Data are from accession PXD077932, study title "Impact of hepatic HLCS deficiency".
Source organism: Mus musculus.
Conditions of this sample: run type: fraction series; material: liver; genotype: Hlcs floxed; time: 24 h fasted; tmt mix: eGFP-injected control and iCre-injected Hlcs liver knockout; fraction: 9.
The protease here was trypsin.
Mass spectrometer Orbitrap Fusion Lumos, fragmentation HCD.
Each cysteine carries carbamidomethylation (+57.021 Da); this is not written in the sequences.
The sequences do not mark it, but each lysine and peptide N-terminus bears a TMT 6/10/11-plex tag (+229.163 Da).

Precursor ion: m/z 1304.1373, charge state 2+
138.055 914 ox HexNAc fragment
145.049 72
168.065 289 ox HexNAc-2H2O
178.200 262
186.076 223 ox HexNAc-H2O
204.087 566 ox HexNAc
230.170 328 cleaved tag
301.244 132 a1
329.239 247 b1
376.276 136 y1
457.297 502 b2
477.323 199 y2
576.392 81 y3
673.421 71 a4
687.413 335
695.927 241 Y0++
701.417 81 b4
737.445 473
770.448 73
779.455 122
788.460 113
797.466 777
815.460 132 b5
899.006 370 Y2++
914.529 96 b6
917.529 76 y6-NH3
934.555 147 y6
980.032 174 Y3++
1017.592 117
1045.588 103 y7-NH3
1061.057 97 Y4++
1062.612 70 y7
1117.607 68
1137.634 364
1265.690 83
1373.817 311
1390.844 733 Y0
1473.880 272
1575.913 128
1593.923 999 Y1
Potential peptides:
- VQPFN[+1216.4229]VTK - fairly confident, 90%
Modified residues: an N-glycan of composition HexNAc2Hex5 on N5; Calculated monoisotopic mass: 2606.2614 Da; Precursor mass error: -0.5 ppm; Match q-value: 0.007; Protein match: Lysosome-associated membrane glycoprotein 2 (Lamp2, P17047); Organism: Mus musculus; Neutral mass: 2606.260 Da